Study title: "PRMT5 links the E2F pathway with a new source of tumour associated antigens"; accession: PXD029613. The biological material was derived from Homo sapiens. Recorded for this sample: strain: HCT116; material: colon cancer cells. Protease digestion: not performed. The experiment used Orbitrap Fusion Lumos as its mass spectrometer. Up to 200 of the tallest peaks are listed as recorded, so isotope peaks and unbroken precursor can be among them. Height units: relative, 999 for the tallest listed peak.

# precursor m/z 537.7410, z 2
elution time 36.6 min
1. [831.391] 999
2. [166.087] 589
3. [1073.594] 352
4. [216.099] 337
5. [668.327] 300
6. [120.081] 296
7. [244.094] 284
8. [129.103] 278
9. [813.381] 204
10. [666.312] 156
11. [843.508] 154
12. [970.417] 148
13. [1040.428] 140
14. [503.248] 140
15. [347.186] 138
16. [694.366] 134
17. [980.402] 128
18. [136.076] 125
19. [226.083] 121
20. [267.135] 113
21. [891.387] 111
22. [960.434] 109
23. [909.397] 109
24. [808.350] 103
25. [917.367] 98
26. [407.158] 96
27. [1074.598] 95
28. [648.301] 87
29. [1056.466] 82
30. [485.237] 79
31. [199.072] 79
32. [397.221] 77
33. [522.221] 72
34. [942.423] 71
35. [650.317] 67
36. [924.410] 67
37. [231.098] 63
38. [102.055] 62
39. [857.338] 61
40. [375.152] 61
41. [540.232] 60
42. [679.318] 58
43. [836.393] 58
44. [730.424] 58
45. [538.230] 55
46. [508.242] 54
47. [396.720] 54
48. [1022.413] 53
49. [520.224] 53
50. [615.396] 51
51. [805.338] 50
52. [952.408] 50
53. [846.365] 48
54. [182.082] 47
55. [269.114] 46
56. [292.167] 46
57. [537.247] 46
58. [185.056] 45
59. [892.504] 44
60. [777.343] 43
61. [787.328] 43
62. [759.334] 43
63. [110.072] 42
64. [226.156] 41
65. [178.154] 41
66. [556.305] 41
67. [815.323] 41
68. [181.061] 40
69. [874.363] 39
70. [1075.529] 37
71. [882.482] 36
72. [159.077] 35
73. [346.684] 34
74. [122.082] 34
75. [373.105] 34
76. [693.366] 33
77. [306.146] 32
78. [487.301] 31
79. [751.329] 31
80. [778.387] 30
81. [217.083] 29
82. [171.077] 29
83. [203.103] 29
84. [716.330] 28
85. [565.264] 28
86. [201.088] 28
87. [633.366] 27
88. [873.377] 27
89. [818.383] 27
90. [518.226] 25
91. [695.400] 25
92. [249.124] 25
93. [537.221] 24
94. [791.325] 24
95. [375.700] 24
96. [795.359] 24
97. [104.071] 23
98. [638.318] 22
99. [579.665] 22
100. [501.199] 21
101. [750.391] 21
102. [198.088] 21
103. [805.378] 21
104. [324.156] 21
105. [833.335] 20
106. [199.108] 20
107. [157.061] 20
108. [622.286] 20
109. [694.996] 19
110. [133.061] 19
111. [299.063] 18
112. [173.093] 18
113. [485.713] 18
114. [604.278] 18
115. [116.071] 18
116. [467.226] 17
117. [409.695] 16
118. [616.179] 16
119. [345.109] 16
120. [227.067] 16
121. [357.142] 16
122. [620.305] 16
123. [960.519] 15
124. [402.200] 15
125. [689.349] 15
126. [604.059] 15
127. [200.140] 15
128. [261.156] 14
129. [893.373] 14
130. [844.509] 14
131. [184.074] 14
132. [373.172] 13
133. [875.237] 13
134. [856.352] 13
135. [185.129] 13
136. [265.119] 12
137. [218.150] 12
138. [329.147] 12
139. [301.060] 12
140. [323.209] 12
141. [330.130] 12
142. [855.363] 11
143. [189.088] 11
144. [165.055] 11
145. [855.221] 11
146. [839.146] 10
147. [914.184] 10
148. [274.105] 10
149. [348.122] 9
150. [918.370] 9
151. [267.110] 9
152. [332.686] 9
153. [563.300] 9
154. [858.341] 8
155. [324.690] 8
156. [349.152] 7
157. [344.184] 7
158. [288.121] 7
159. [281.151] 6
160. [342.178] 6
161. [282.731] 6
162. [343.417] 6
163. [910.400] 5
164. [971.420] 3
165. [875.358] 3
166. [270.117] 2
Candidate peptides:
- NEYKSEGTF, probability 99%
Mods: none
Chemical formula: C47H67N11O18
Calculated mass: 1073.4666 Da
Mass error: +0.8 ppm
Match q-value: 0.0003
Protein: Mitochondrial antiviral-signaling protein (MAVS, Q7Z434)
Residues: 458-466
Observed mass: 1073.467 Da
Fragment assignments:
immonium E: 102.055
immonium F: 120.081
immonium Y: 136.076
internal GT: 159.077
y1: 166.087
internal SE-CO: 189.088
internal SE-H2O: 199.072
a2: 216.099
internal SE: 217.083
b2-H2O: 226.083
b2-NH3: 227.067
b2: 244.094
y2-H2O: 249.124
y2: 267.135
internal SEG: 274.105
internal EGT: 288.121
internal YK: 292.167
y3-H2O: 306.146
y3: 324.156
internal SEGT: 375.152
internal KSEG: 402.200
b3: 407.158
internal EYKS: 508.242
b4-NH3: 518.226
y5-H2O: 522.221
y5: 540.232
b5-H2O: 604.278
b5: 622.286
y6-H2O: 650.317
y6: 668.327
b6: 751.329
b7-NH3: 791.325
b7: 808.350
y7-H2O: 813.381
y7: 831.391
b8-H2O: 891.387
b8: 909.397
b8 isotope: 910.400
y8-H2O: 942.423
y8: 960.434